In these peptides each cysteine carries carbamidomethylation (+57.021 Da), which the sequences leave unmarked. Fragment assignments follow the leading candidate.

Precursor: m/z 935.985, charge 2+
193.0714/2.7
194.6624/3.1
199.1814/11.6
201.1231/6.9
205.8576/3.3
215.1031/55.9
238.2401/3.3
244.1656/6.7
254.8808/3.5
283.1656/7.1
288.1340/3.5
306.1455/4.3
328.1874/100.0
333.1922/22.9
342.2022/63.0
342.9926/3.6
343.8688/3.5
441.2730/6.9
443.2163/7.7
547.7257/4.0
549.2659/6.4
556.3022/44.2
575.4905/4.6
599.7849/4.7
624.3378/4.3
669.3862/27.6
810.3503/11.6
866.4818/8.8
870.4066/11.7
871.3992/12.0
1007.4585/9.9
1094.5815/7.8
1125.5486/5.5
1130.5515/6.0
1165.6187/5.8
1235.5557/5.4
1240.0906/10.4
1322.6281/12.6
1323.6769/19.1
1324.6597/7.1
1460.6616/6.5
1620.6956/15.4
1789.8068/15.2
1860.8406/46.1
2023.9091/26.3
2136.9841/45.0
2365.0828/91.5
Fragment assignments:
244.1656 → y2
288.1340 → b3-H2O
306.1455 → b3
866.4818 → y7
1094.5815 → y9
1165.6187 → y10
1323.6769 → y12
Possible peptides:
1) FASLESAAEVLYQFAPK (0.90)
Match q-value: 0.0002 | Measured neutral mass: 1869.955 Da
Probably co-isolated: DVLIDILYAGICHSDIHSAYSEWK, 3+, precursor 935.79. Ions: b2 215.1031, b3 328.1874, y2 333.1922, b4 441.2730, y4 549.2659, y8 1007.4585, y18 2136.9841, y20 2365.0828

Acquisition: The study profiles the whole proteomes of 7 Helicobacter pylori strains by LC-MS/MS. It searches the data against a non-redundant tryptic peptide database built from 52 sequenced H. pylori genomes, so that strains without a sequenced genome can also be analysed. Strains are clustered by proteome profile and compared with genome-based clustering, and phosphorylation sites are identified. Sample conditions: organism: Helicobacter pylori. The protein sample was treated with trypsin for digestion.